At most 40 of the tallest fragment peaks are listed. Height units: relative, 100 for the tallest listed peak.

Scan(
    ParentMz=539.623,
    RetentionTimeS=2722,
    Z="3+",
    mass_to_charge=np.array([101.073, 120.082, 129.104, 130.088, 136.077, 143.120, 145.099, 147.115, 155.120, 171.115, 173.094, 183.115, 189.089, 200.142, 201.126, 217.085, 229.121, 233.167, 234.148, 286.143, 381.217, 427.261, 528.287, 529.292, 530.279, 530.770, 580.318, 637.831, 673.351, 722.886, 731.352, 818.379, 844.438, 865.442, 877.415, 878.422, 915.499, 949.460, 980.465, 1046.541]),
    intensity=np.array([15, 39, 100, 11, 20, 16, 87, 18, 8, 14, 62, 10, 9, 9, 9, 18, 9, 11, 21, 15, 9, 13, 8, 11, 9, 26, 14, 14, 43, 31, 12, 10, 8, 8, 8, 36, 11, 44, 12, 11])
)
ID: TAVADLMARPLKSED
How sure: high, 99%
Share of listed intensity explained: 34%; Bonds covered: 6 of 14; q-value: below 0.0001; Residues whose order the peaks leave open: T1-A2, A8-D15
Fragment assignments: 145.099 is a2, 173.094 is b2, 286.143 is int VAD, 580.318 is y10(2+), 637.831 is y11(2+), 673.351 is y12(2+), 722.886 is y13(2+), 915.499 is y8, 1046.541 is y9

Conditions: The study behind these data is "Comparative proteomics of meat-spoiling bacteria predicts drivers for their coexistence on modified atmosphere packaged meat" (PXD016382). Sample conditions: material: bacterial cells; medium: meat simulation medium; time: exponential growth phase. Proteolysis: trypsin. Measured on Q Exactive HF-X (HCD).